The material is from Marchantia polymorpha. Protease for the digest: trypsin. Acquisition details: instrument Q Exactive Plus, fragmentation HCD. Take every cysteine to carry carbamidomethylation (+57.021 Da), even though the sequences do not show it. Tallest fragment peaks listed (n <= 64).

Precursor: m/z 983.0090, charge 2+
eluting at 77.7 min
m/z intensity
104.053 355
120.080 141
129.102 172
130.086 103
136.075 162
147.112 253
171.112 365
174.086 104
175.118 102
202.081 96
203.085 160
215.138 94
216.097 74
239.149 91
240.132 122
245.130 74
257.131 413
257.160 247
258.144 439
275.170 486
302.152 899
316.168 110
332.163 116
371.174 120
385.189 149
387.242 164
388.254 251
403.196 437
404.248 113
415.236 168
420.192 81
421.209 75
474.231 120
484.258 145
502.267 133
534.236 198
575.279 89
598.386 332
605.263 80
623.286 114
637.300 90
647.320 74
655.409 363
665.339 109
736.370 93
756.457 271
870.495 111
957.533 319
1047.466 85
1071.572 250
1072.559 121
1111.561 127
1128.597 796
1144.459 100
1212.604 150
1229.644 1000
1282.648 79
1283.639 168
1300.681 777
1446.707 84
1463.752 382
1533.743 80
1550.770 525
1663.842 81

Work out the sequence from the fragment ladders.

The precursor at m/z 983.0090 with charge 2+ has a neutral mass of 1964.003 Da.

y-ion ladder, read starting at the C-terminus, from H2O plus a proton (19.018):
y1 147.112: +128.094 = K
y2 275.170: +128.058 = Q
y3 388.254: +113.084 = L/I
y5 598.386: +210.132 = a gap that fits L/I + P (order open)
y6 655.409: +57.023 = G
y7 756.457: +101.048 = T
y8 870.495: +114.038 = N
y9 957.533: +87.038 = S
y10 1071.572: +114.039 = N
y11 1128.597: +57.025 = G
y12 1229.644: +101.047 = T
y13 1300.681: +71.037 = A
y14 1463.752: +163.071 = Y
y15 1550.770: +87.018 = S
Spacing between the final y ion and MH+: 414.24 = an unresolved gap

b fragments, read from the N-terminus, starting with one proton (1.007):
b2 171.112: +170.105 = a gap that fits A + V, or G + L/I (order open)
b3 302.152: +131.040 = M
b4 415.236: +113.084 = L/I
b5 502.267: +87.031 = S
b7 736.370: +234.103 = a gap that fits A + Y, or F + S, or H + P (order open)

Reading, N- to C-terminus: <gap 170.105>MLSYATGNSNTG<gap 210.132>LQK (unresolved stretches are given as masses). L is written for L/I.

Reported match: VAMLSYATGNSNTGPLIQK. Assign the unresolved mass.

170.105: VA, 170.106 by calculation
210.132: PL, 210.137 by calculation
The whole peptide comes to 1964.004 Da, against 1964.003 measured.

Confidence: 99%
Fragment assignments:
147.11: y1
275.17: y2
388.25: y3
598.39: y5
655.41: y6
756.46: y7
870.50: y8
957.53: y9
1071.57: y10
1128.60: y11
1229.64: y12
1300.68: y13
1463.75: y14
1550.77: y15
171.11: b2
302.15: b3
415.24: b4
502.27: b5
736.37: b7
129.10: y1-H2O
130.09: y1-NH3
257.16: y2-H2O
258.14: y2-NH3
1111.56: y11-NH3
1446.71: y14-NH3
1533.74: y15-NH3
484.26: b5-H2O
647.32: b6-H2O
387.24: a4
174.09: internal NS-CO
202.08: internal NS
203.09: internal AM
216.10: internal NT
245.13: internal ML
316.17: internal AML
332.16: internal MLS
403.20: internal AMLS
104.05: immonium M
136.08: immonium Y